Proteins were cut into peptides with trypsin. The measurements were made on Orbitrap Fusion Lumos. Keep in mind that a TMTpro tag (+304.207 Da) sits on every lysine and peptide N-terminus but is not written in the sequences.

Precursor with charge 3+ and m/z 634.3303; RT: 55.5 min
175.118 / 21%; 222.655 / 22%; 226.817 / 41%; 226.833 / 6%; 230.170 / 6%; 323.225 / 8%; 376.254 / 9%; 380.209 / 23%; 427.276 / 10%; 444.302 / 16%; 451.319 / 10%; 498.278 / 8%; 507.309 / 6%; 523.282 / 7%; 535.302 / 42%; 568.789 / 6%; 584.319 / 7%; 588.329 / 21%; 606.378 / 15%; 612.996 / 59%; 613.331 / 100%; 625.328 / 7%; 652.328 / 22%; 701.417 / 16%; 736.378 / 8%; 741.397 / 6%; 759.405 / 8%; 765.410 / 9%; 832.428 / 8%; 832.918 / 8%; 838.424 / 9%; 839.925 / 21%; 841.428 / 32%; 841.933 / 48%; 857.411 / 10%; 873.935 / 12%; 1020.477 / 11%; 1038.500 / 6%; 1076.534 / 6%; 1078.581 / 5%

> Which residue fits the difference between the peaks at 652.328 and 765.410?
The observed gap, 113.082, agrees with the residue mass of leucine or isoleucine (L/I), 113.084.

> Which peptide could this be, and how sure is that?
1. AM[Oxidation]EIVYDEADLRR, 0.99

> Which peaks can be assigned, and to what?
175.118: y1 +R, 444.302: y3 +LR, 222.655: y3(2+), 759.405: y6 +EAD, 380.209: y6(2+), 568.789: y9(2+) +VYD, 625.328: y10(2+) +I, 376.254: b1 +A, 523.282: b2 +M[Oxidation], 652.328: b3 +E, 765.410: b4 +I, 427.276: y3-NH3, 741.397: y6-H2O, 857.411: y7-NH3, 1020.477: y8-NH3, 588.329: b3-CH4SO, 701.417: b4-CH4SO, 612.996: precursor-CH4SO(3+), 613.331: precursor-CH4SO(3+) isotope

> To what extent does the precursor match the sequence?
Referenced to the computed m/z of 634.3301, the error is +0.3 ppm.

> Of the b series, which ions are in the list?
b1, b2, b3 and b4.